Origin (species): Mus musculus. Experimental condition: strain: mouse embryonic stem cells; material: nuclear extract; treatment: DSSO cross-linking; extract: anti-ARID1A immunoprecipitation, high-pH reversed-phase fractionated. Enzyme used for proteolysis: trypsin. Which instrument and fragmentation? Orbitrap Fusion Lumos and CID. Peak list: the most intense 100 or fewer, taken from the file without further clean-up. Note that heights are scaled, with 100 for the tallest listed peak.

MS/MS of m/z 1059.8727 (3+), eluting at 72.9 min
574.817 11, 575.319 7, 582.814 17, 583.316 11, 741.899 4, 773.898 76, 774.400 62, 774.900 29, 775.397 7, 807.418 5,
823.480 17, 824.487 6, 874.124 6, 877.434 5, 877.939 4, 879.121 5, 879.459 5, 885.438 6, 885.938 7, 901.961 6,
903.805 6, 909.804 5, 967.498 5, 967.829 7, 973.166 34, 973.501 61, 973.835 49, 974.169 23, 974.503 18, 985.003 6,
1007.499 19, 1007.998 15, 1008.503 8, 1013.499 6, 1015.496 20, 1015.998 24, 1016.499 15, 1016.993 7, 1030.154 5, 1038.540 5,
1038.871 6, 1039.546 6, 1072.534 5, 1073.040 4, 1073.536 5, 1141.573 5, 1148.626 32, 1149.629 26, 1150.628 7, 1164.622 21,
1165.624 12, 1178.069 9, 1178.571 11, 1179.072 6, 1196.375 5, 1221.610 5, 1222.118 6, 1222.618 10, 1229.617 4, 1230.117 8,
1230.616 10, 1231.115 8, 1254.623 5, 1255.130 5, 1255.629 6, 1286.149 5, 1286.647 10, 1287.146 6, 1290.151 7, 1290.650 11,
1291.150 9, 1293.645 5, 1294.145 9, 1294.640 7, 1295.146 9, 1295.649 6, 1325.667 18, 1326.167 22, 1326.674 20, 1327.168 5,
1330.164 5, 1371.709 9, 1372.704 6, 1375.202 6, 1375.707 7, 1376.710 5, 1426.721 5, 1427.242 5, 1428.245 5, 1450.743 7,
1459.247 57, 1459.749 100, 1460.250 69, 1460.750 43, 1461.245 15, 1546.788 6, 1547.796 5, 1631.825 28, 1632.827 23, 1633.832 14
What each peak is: [(574.82, "y11 2+"), (575.32, "y11 2+ isotope"), (741.90, "y15-CH4SO 2+"), (773.90, "y15 2+"), (774.40, "y15 2+ isotope"), (774.90, "y15 2+ 2nd isotope"), (775.40, "y15 2+ 3rd isotope"), (807.42, "b17-H2O 2+"), (823.48, "y8"), (824.49, "y8 isotope"), (973.17, "y30 3+"), (973.50, "y30 3+ isotope"), (973.84, "y30 3+ 2nd isotope"), (974.17, "y30 3+ 3rd isotope"), (1015.50, "b21 2+"), (1016.00, "b21 2+ isotope"), (1016.50, "b21 2+ 2nd isotope"), (1016.99, "b21 2+ 3rd isotope"), (1038.54, "precursor-CH4SO 3+"), (1038.87, "precursor-CH4SO 3+ isotope"), (1072.53, "y22 2+"), (1073.04, "y22 2+ isotope"), (1073.54, "y22 2+ 2nd isotope"), (1148.63, "y11"), (1149.63, "y11 isotope"), (1150.63, "y11 2nd isotope"), (1178.07, "b24 2+"), (1178.57, "b24 2+ isotope"), (1179.07, "b24 2+ 2nd isotope"), (1254.62, "y25 2+"), (1255.13, "y25 2+ isotope"), (1255.63, "y25 2+ 2nd isotope"), (1290.15, "y26 2+"), (1290.65, "y26 2+ isotope"), (1291.15, "y26 2+ 2nd isotope"), (1325.67, "y27 2+"), (1326.17, "y27 2+ isotope"), (1326.67, "y27 2+ 2nd isotope"), (1327.17, "y27 2+ 3rd isotope"), (1375.20, "y28 2+"), (1375.71, "y28 2+ isotope"), (1427.24, "y30-CH4SO 2+"), (1450.74, "y30-NH3 2+"), (1459.25, "y30 2+"), (1459.75, "y30 2+ isotope"), (1460.25, "y30 2+ 2nd isotope"), (1460.75, "y30 2+ 3rd isotope"), (1546.79, "y15"), (1547.80, "y15 isotope"), (1631.83, "b17"), (1632.83, "b17 isotope"), (1633.83, "b17 2nd isotope")]
Best hit: M[Oxidation]IPAVAANIHPTGSGPTPPGM[Oxidation]PPMPGNILGPR (prob. 0.70); or M[Oxidation]IPAVAANIHPTGSGPTPPGMPPM[Oxidation]PGNILGPR (prob. 0.20)
The doubt is over which residue is modified.
Protein: SWI/SNF complex subunit SMARCC1 (Smarcc1, P97496)
Observed mass: 3176.596 Da